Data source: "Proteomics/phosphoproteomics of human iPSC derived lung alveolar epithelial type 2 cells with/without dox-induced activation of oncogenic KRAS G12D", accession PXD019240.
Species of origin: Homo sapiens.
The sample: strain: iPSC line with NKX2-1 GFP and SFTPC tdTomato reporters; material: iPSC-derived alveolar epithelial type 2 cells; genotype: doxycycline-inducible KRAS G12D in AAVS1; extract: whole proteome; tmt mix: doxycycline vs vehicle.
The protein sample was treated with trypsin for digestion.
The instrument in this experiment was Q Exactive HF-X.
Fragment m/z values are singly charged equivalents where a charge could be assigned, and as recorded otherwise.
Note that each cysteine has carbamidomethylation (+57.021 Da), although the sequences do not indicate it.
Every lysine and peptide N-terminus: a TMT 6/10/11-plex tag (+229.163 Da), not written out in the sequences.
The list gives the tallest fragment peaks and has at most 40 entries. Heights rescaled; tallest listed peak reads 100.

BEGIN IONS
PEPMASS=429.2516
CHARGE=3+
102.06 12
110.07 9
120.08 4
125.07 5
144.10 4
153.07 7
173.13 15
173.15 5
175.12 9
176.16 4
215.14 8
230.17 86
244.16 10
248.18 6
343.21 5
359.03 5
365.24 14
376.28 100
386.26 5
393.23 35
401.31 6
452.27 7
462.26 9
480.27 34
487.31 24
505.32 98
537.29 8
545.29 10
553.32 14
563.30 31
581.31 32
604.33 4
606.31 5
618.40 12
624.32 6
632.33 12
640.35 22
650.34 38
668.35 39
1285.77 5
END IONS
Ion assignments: 376.28 = y1, 505.32 = y2, 618.40 = y3, 393.23 = b1, 480.27 = b2, 581.31 = b3, 668.35 = b4, 487.31 = y2-H2O, 244.16 = y2-H2O²⁺, 462.26 = b2-H2O, 563.30 = b3-H2O, 650.34 = b4-H2O, 365.24 = a1, 452.27 = a2, 553.32 = a3, 640.35 = a4, 102.06 = immonium E, 230.17 = intact tag
Top candidate: YSTSLEK 99%
Modifications: only the fixed ones
Chemical formula: C52[13C]8H98N10[15N]2O18
Precursor mass error: -0.1 ppm
Explained intensity: 81%
Bond coverage: 6 of 6
Order not shown by the fragments: none